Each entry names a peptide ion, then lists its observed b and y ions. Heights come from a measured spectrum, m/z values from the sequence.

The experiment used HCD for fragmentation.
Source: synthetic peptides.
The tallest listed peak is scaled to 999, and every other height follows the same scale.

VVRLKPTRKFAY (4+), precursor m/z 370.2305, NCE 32
• <p m="182.081" h="999"/> (y1)
• <p m="199.144" h="46"/> (b2)
• <p m="253.118" h="145"/> (y2)
• <p m="298.716" h="19"/> (b5++)
• <p m="342.695" h="25"/> (y5++)
• <p m="355.245" h="185"/> (b3)
• <p m="409.268" h="39"/> (b10+++)
• <p m="427.259" h="110"/> (y10+++)
• <p m="432.947" h="63"/> (b11+++)
• <p m="441.745" h="323"/> (y7++)
• <p m="460.282" h="693"/> (y11+++)
• <p m="468.329" h="42"/> (b4)
• <p m="475.817" h="35"/> (b8++)
• <p m="528.282" h="26"/> (y4)
• <p m="539.864" h="69"/> (b9++)
• <p m="596.424" h="130"/> (b5)
• <p m="613.398" h="31"/> (b10++)
• <p m="684.383" h="51"/> (y5)
• <p m="785.430" h="138"/> (y6)
• <p m="882.483" h="172"/> (y7)

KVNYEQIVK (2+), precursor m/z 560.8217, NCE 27
• <p m="147.113" h="356"/> (y1)
• <p m="228.171" h="167"/> (b2)
• <p m="246.181" h="261"/> (y2)
• <p m="317.663" h="8"/> (b5++)
• <p m="342.214" h="45"/> (b3)
• <p m="359.265" h="56"/> (y3)
• <p m="381.693" h="72"/> (b6++)
• <p m="438.235" h="47"/> (b7++)
• <p m="447.240" h="9"/> (y7++)
• <p m="487.324" h="90"/> (y4)
• <p m="487.769" h="14"/> (b8++)
• <p m="496.774" h="19"/> (y8++)
• <p m="505.277" h="33"/> (b4)
• <p m="616.366" h="110"/> (y5)
• <p m="634.320" h="90"/> (b5)
• <p m="762.378" h="293"/> (b6)
• <p m="779.430" h="197"/> (y6)
• <p m="875.462" h="434"/> (b7)
• <p m="893.473" h="999"/> (y7)
• <p m="974.531" h="298"/> (b8)
• <p m="992.541" h="615"/> (y8)

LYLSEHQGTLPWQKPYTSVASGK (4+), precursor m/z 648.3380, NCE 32
• <p m="147.113" h="199"/> (y1)
• <p m="204.134" h="207"/> (y2)
• <p m="277.155" h="466"/> (b2)
• <p m="291.166" h="165"/> (y3)
• <p m="362.203" h="85"/> (y4)
• <p m="455.237" h="115"/> (y9++)
• <p m="483.589" h="151"/> (y13+++)
• <p m="519.285" h="129"/> (y10++)
• <p m="662.346" h="172"/> (y18+++)
• <p m="676.354" h="129"/> (y12++)
• <p m="724.880" h="431"/> (y13++)
• <p m="734.371" h="239"/> (y20+++)
• <p m="772.066" h="511"/> (y21+++)
• <p m="781.422" h="91"/> (y14++)
• <p m="812.415" h="89"/> (y8)
• <p m="826.420" h="413"/> (y22+++)
• <p m="860.457" h="199"/> (y16++)
• <p m="909.468" h="999"/> (y9)
• <p m="924.486" h="97"/> (y17++)
• <p m="1029.500" h="155"/> (b9)
• <p m="1037.563" h="261"/> (y10)
• <p m="1165.621" h="72"/> (y11)

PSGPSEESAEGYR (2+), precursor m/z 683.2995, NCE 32
• <p m="175.119" h="173"/> (y1)
• <p m="185.092" h="568"/> (b2)
• <p m="242.114" h="387"/> (b3)
• <p m="338.182" h="48"/> (y2)
• <p m="395.204" h="383"/> (y3)
• <p m="426.198" h="80"/> (b5)
• <p m="514.220" h="29"/> (y9++)
• <p m="524.246" h="188"/> (y4)
• <p m="555.241" h="67"/> (b6)
• <p m="562.746" h="687"/> (y10++)
• <p m="591.257" h="431"/> (y11++)
• <p m="595.283" h="269"/> (y5)
• <p m="634.773" h="121"/> (y12++)
• <p m="682.315" h="755"/> (y6)
• <p m="684.284" h="200"/> (b7)
• <p m="771.316" h="39"/> (b8)
• <p m="811.358" h="802"/> (y7)
• <p m="940.401" h="466"/> (y8)
• <p m="971.395" h="44"/> (b10)
• <p m="1027.433" h="503"/> (y9)
• <p m="1028.417" h="203"/> (b11)
• <p m="1124.485" h="536"/> (y10)
• <p m="1181.507" h="999"/> (y11)
• <p m="1268.539" h="971"/> (y12)

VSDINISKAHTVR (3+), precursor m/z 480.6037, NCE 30
• <p m="175.119" h="113"/> (y1)
• <p m="187.108" h="152"/> (b2)
• <p m="274.187" h="29"/> (y2)
• <p m="292.169" h="8"/> (y5++)
• <p m="302.135" h="115"/> (b3)
• <p m="356.217" h="24"/> (y6++)
• <p m="375.235" h="100"/> (y3)
• <p m="399.733" h="128"/> (y7++)
• <p m="415.219" h="11"/> (b4)
• <p m="456.275" h="104"/> (y8++)
• <p m="512.294" h="166"/> (y4)
• <p m="513.296" h="427"/> (y9++)
• <p m="529.262" h="8"/> (b5)
• <p m="569.838" h="327"/> (y10++)
• <p m="583.331" h="274"/> (y5)
• <p m="627.352" h="433"/> (y11++)
• <p m="670.868" h="999"/> (y12++)
• <p m="711.426" h="133"/> (y6)
• <p m="798.458" h="609"/> (y7)
• <p m="911.542" h="121"/> (y8)
• <p m="1025.585" h="122"/> (y9)
• <p m="1166.616" h="6"/> (b11)

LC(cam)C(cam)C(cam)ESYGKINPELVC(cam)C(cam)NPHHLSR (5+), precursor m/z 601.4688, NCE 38
• <p m="175.119" h="280"/> (y1)
• <p m="256.651" h="50"/> (y4++)
• <p m="262.151" h="382"/> (y2)
• <p m="274.122" h="536"/> (b2)
• <p m="325.180" h="226"/> (y5++)
• <p m="340.831" h="18"/> (y8+++)
• <p m="373.706" h="205"/> (y6++)
• <p m="375.235" h="458"/> (y3)
• <p m="394.175" h="37"/> (y9+++)
• <p m="430.728" h="30"/> (y7++)
• <p m="434.153" h="232"/> (b3)
• <p m="510.743" h="184"/> (y8++)
• <p m="512.294" h="869"/> (y4)
• <p m="540.257" h="30"/> (y13+++)
• <p m="579.722" h="38"/> (b9++)
• <p m="590.759" h="810"/> (y9++)
• <p m="594.183" h="117"/> (b4)
• <p m="636.265" h="33"/> (b10++)
• <p m="640.293" h="364"/> (y10++)
• <p m="649.353" h="254"/> (y5)
• <p m="677.672" h="23"/> (y17+++)
• <p m="693.286" h="138"/> (b11++)
• <p m="696.835" h="262"/> (y11++)
• <p m="723.226" h="56"/> (b5)
• <p m="746.406" h="999"/> (y6)
• <p m="761.356" h="28"/> (y12++)
• <p m="809.883" h="94"/> (y13++)
• <p m="810.258" h="22"/> (b6)
• <p m="860.449" h="223"/> (y7)
• <p m="866.904" h="29"/> (y14++)
• <p m="973.321" h="31"/> (b7)
• <p m="1020.479" h="234"/> (y8)
• <p m="1158.438" h="37"/> (b9)
• <p m="1180.510" h="233"/> (y9)
• <p m="1271.522" h="21"/> (b10)
• <p m="1279.578" h="64"/> (y10)
• <p m="1385.565" h="41"/> (b11)

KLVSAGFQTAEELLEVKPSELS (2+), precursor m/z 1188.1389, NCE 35
• <p m="106.050" h="26"/> (y1)
• <p m="219.134" h="71"/> (y2)
• <p m="242.186" h="117"/> (b2)
• <p m="341.255" h="313"/> (b3)
• <p m="348.177" h="48"/> (y3)
• <p m="428.287" h="137"/> (b4)
• <p m="435.209" h="51"/> (y4)
• <p m="499.324" h="298"/> (b5)
• <p m="532.261" h="999"/> (y5)
• <p m="556.345" h="132"/> (b6)
• <p m="566.803" h="62"/> (b11++)
• <p m="631.325" h="217"/> (b12++)
• <p m="660.356" h="776"/> (y6)
• <p m="687.867" h="75"/> (b13++)
• <p m="703.414" h="228"/> (b7)
• <p m="759.425" h="211"/> (y7)
• <p m="831.472" h="200"/> (b8)
• <p m="888.467" h="141"/> (y8)
• <p m="932.520" h="124"/> (b9)
• <p m="971.038" h="45"/> (b18++)
• <p m="1001.551" h="77"/> (y9)
• <p m="1003.557" h="147"/> (b10)
• <p m="1114.635" h="63"/> (y10)
• <p m="1132.600" h="117"/> (b11)
• <p m="1135.618" h="26"/> (b21++)
• <p m="1261.642" h="216"/> (b12)
• <p m="1372.721" h="23"/> (y12)
• <p m="1374.726" h="129"/> (b13)
• <p m="1487.810" h="34"/> (b14)

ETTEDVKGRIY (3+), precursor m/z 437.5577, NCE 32
• <p m="182.081" h="303"/> (y1)
• <p m="231.098" h="162"/> (b2)
• <p m="295.165" h="44"/> (y2)
• <p m="318.695" h="254"/> (y5++)
• <p m="368.229" h="449"/> (y6++)
• <p m="425.743" h="251"/> (y7++)
• <p m="451.266" h="26"/> (y3)
• <p m="490.264" h="295"/> (y8++)
• <p m="508.288" h="999"/> (y4)
• <p m="540.788" h="516"/> (y9++)
• <p m="565.296" h="11"/> (b10++)
• <p m="591.312" h="80"/> (y10++)
• <p m="636.383" h="694"/> (y5)
• <p m="735.451" h="189"/> (y6)
• <p m="850.478" h="242"/> (y7)
• <p m="979.521" h="43"/> (y8)

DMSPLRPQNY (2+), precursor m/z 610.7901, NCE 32
• <p m="182.081" h="999"/> (y1)
• <p m="247.075" h="300"/> (b2)
• <p m="296.124" h="70"/> (y2)
• <p m="334.107" h="113"/> (b3)
• <p m="444.240" h="132"/> (y7++)
• <p m="521.235" h="155"/> (y4)
• <p m="677.337" h="190"/> (y5)
• <p m="700.345" h="141"/> (b6)
• <p m="790.421" h="170"/> (y6)
• <p m="887.473" h="921"/> (y7)
• <p m="925.456" h="57"/> (b8)
• <p m="974.505" h="519"/> (y8)
• <p m="1039.499" h="66"/> (b9)

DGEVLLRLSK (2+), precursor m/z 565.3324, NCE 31
• <p m="147.113" h="111"/> (y1)
• <p m="173.056" h="200"/> (b2)
• <p m="234.145" h="112"/> (y2)
• <p m="302.098" h="805"/> (b3)
• <p m="347.229" h="60"/> (y3)
• <p m="365.253" h="39"/> (y6++)
• <p m="392.222" h="34"/> (b7++)
• <p m="401.167" h="216"/> (b4)
• <p m="414.787" h="205"/> (y7++)
• <p m="479.308" h="102"/> (y8++)
• <p m="503.330" h="194"/> (y4)
• <p m="507.819" h="355"/> (y9++)
• <p m="514.251" h="72"/> (b5)
• <p m="616.414" h="532"/> (y5)
• <p m="729.498" h="999"/> (y6)
• <p m="783.436" h="108"/> (b7)
• <p m="828.567" h="515"/> (y7)
• <p m="896.520" h="96"/> (b8)
• <p m="957.609" h="44"/> (y8)
• <p m="983.552" h="122"/> (b9)

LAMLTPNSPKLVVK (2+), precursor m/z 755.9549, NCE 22
• <p m="147.113" h="90"/> (y1)
• <p m="185.128" h="52"/> (b2)
• <p m="246.181" h="99"/> (y2)
• <p m="316.169" h="221"/> (b3)
• <p m="345.250" h="26"/> (y3)
• <p m="429.253" h="145"/> (b4)
• <p m="491.308" h="90"/> (y9++)
• <p m="530.301" h="280"/> (b5)
• <p m="541.832" h="168"/> (y10++)
• <p m="598.374" h="179"/> (y11++)
• <p m="663.894" h="303"/> (y12++)
• <p m="683.481" h="38"/> (y6)
• <p m="699.413" h="70"/> (y13++)
• <p m="741.396" h="21"/> (b7)
• <p m="770.513" h="19"/> (y7)
• <p m="828.428" h="20"/> (b8)
• <p m="884.556" h="23"/> (y8)
• <p m="981.609" h="999"/> (y9)
• <p m="1082.657" h="343"/> (y10)
• <p m="1166.660" h="36"/> (b11)
• <p m="1195.741" h="66"/> (y11)
• <p m="1265.729" h="86"/> (b12)
• <p m="1326.781" h="18"/> (y12)
• <p m="1364.797" h="80"/> (b13)